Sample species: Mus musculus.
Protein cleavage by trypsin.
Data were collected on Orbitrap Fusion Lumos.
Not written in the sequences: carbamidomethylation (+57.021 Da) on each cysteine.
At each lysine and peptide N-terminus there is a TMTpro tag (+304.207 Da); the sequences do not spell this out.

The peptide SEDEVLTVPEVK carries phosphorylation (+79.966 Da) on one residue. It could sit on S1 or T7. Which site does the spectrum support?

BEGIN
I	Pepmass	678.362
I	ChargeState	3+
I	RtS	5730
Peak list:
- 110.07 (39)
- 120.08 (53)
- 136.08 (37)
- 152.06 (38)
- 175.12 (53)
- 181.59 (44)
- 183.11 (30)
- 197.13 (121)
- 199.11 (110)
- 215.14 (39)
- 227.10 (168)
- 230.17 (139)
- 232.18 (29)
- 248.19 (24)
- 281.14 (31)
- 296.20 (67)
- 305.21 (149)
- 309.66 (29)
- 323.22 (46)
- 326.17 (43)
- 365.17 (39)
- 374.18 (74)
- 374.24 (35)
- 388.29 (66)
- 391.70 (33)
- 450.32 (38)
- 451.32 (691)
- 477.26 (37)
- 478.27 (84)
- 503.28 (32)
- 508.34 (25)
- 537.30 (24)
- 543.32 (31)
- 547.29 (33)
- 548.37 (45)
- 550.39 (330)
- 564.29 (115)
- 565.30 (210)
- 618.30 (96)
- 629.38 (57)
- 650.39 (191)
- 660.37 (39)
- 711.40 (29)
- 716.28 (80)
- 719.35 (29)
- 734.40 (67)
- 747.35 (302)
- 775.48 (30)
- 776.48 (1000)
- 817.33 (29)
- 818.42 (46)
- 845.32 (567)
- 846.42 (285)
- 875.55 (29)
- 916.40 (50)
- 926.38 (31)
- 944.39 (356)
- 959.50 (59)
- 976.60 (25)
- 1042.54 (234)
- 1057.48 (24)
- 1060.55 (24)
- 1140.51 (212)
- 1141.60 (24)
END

Answer: S1 (S[Phospho]EDEVLTVPEVK). Fits S1, not T7: b3 at 716.28, b4 at 845.32 and b5 at 944.39.

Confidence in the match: 99%
Identified fragments: {"197.13": "VP internal", "199.11": "PE-28 internal", "215.14": "LT internal", "227.10": "PE internal", "305.21": "intact tag", "326.17": "VPE internal", "451.32": "y1", "503.28": "b2-98", "550.39": "y2", "618.30": "b3-98", "716.28": "b3", "747.35": "b4-98", "776.48": "y4", "817.33": "a4", "845.32": "b4", "846.42": "b5-98", "875.55": "y5", "916.40": "a5", "926.38": "b5-18", "944.39": "b5", "959.50": "b6-98", "976.60": "y6", "1057.48": "b6", "1060.55": "b7-98", "1140.51": "b7-18"}